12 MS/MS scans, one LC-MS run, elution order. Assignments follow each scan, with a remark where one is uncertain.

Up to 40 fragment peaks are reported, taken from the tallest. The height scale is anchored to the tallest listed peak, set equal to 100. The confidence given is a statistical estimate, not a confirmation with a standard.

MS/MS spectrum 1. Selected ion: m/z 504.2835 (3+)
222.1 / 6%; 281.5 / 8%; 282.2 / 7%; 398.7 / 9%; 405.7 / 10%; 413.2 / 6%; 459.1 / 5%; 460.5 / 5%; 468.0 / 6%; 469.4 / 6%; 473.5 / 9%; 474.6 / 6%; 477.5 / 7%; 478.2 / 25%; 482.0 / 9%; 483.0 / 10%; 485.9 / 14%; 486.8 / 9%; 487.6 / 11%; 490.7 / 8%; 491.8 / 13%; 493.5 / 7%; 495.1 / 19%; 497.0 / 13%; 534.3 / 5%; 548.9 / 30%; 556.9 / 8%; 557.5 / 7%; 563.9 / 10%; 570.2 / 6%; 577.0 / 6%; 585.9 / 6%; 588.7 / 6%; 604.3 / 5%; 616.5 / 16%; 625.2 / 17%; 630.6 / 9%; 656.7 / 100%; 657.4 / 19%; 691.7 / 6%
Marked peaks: nothing assigned
Suggested sequence: no peptide assigned

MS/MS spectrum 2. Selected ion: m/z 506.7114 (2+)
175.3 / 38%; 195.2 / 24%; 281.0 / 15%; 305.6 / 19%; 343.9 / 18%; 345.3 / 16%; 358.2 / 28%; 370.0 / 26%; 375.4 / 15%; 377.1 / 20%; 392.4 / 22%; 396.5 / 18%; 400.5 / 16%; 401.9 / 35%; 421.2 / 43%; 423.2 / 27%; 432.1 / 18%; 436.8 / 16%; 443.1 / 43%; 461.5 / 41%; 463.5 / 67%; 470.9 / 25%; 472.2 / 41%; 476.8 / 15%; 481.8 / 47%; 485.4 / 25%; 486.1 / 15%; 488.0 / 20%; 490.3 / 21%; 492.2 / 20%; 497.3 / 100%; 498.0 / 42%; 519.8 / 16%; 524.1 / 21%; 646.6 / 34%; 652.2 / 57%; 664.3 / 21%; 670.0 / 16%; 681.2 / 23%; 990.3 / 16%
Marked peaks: nothing assigned
Suggested sequence: no peptide assigned

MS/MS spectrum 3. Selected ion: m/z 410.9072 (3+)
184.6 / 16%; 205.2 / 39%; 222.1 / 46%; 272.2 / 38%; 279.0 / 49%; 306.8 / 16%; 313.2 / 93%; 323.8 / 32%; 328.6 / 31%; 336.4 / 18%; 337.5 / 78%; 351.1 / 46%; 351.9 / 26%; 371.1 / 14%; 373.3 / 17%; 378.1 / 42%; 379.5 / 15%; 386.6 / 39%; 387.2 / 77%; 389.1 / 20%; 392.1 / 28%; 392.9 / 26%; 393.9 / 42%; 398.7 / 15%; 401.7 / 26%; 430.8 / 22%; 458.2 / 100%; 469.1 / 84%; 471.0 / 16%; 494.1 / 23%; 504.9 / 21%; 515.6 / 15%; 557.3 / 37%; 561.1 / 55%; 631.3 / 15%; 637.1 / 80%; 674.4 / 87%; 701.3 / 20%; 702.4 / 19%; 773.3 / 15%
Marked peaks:
  272.2 y2 +PR
  371.1 y3 +V
  458.2 y4 +S
  557.3 y5 +V
  279.0 y5²⁺
  386.6 y7²⁺ +TI
  561.1 b5
  674.4 b6 +I
  337.5 b6²⁺
  773.3 b7 +V
  387.2 b7²⁺
  430.8 b8²⁺ +S
Suggested sequence: TKETTIVSVPR, probability 85%

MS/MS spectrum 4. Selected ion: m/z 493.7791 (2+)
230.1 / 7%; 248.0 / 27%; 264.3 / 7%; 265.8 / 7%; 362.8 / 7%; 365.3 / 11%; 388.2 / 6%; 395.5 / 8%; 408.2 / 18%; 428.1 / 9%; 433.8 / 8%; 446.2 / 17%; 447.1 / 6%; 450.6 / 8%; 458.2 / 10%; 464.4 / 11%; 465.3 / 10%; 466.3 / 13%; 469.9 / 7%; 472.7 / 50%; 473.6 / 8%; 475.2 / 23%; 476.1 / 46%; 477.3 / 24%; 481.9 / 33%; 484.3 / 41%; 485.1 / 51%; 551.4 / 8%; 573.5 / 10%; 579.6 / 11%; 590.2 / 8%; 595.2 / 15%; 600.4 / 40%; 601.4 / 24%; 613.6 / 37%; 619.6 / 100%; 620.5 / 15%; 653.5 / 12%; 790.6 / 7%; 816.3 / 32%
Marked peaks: nothing assigned
Suggested sequence: no reliable match

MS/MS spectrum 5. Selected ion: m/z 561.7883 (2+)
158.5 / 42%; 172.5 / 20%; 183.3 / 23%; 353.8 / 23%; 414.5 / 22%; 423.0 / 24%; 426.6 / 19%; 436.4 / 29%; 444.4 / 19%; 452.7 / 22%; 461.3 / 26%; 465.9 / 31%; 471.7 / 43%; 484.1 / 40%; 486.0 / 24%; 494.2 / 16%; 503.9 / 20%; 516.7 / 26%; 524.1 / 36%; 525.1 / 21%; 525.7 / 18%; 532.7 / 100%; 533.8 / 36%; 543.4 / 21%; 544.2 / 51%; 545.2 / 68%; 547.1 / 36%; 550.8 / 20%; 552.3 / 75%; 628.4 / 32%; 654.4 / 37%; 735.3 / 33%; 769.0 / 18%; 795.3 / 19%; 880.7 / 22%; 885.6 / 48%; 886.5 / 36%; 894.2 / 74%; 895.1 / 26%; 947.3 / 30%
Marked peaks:
  423.0 y3 +YLK
  894.2 y7
  895.1 y7+i
Suggested sequence: LDDQVEYLK, probability 45%

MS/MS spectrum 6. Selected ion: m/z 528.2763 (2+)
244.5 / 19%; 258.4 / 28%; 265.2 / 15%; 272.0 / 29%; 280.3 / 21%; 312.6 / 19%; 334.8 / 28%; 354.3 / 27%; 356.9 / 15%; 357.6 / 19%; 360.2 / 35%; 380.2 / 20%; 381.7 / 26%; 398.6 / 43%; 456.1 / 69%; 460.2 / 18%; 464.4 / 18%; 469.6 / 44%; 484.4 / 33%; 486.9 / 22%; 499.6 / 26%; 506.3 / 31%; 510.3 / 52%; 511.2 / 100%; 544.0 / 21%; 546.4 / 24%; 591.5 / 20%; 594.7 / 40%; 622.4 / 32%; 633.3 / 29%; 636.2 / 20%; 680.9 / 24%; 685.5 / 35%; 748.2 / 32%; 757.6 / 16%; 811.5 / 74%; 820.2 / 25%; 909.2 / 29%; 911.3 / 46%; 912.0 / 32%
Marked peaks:
  356.9 y3 +LPK
  633.3 y5 +YI
  748.2 y6 +D
  911.3 y7 +Y
  456.1 y7²⁺
  499.6 y8²⁺ +S
  909.2 b8
Suggested sequence: GSYDYILPK, probability 85%

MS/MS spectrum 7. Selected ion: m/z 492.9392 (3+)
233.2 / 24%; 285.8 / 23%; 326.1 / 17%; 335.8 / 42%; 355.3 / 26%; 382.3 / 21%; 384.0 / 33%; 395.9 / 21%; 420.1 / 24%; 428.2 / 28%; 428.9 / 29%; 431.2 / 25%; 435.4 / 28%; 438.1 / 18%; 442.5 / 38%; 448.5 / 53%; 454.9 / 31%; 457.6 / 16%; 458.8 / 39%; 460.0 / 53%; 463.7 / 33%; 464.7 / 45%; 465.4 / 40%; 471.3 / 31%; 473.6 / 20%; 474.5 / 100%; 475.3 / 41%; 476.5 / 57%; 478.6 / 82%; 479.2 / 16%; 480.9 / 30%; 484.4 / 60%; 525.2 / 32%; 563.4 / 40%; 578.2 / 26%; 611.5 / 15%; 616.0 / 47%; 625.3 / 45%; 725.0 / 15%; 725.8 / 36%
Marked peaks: nothing assigned
Suggested sequence: unknown

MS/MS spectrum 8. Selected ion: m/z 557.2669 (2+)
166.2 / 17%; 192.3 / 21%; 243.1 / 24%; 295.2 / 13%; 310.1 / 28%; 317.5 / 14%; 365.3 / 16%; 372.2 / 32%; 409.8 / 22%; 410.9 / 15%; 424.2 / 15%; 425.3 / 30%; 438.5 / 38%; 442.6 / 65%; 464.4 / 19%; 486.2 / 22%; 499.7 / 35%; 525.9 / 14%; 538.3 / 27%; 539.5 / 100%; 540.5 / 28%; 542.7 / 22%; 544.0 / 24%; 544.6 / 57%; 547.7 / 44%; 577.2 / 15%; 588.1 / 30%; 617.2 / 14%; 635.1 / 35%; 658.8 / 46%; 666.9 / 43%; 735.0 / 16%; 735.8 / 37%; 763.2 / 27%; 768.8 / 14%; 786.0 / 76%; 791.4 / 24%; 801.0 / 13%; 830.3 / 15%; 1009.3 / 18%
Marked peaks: nothing assigned
Suggested sequence: none found

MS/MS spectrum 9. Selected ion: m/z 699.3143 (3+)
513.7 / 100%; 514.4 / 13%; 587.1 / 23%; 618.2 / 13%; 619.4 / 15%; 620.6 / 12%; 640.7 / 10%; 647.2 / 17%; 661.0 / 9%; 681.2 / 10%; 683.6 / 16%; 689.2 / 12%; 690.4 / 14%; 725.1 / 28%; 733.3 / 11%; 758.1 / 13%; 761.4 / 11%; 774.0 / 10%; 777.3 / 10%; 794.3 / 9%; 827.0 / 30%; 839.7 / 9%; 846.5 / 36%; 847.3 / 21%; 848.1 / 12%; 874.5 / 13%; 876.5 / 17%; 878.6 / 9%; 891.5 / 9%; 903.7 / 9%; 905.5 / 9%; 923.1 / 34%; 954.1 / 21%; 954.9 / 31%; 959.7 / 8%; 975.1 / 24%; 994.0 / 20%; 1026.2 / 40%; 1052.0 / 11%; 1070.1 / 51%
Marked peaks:
  1026.2 y9
  513.7 y9²⁺
  587.1 y10²⁺ +F
  661.0 y11²⁺ +F
  725.1 y12²⁺ +E
  647.2 b6
  923.1 b8 +EF
  1070.1 b9 +F
  794.3 b13²⁺
  975.1 b17²⁺
  758.1 b7-H2O
Suggested sequence: TATC[+57.0215]NVEFFPM[+15.9949]LC[+57.0215]GSAFK, probability 60%

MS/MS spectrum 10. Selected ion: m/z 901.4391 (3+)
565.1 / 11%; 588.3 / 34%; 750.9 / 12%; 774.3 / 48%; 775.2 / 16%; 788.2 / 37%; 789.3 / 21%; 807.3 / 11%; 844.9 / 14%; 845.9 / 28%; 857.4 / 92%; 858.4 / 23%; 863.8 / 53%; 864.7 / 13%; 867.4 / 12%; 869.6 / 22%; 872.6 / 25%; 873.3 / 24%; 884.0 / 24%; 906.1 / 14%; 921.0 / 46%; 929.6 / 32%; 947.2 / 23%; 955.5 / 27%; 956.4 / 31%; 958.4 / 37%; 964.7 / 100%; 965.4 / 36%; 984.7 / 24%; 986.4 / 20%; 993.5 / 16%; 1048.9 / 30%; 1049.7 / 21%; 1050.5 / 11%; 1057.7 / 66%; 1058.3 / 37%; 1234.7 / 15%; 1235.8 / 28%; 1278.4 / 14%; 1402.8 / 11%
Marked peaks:
  588.3 y5
  774.3 y7 +GE
  958.4 y9 +LA
  873.3 b16²⁺
  929.6 b17²⁺ +L
  964.7 b18²⁺ +A
  993.5 b19²⁺ +G
  1057.7 b20²⁺ +E
  1278.4 b24²⁺
  807.3 b15-H2O²⁺
  863.8 b16-H2O²⁺
  1048.9 b20-H2O²⁺
  775.2 y7+i
Suggested sequence: GVHMAMDFLTANTQNILAGEPQESK, probability 90%

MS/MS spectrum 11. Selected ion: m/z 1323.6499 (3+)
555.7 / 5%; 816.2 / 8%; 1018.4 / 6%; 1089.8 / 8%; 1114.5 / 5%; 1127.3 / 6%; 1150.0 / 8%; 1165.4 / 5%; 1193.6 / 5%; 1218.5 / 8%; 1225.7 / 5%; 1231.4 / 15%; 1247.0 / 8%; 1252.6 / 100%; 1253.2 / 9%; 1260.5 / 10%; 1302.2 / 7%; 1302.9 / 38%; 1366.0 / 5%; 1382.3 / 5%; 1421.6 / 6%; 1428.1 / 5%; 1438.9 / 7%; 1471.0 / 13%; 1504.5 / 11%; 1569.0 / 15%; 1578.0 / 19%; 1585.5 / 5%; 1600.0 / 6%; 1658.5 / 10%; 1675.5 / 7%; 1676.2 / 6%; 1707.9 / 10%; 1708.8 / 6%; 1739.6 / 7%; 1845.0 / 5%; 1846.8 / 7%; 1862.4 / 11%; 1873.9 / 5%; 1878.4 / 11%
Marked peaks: nothing assigned
Suggested sequence: unassigned

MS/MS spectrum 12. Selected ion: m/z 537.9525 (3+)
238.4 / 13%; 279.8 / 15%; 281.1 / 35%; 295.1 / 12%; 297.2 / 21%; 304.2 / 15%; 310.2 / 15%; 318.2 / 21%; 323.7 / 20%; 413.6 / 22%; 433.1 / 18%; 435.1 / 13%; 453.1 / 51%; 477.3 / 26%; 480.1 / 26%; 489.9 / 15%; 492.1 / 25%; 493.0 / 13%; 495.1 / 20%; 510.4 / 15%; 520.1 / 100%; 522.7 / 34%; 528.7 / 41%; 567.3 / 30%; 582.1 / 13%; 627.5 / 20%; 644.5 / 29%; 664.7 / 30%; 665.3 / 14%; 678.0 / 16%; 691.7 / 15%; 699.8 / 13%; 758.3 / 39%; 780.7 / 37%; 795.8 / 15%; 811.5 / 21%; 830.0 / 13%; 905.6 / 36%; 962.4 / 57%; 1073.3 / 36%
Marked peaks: nothing assigned
Suggested sequence: no reliable match

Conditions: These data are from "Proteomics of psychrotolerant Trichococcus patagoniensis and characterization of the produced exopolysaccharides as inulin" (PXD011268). Sample from Trichococcus patagoniensis. Sample conditions: strain: DSM 18806T; material: cells; treatment: growth at 30 °C; extract: French press lysate, in-gel tryptic digest; fraction: gel slice b. The sample was digested using trypsin. The fragmentation method was CID, and the measurements were made on LTQ Orbitrap. Low-resolution MS/MS; allow 0.5 m/z on fragment masses.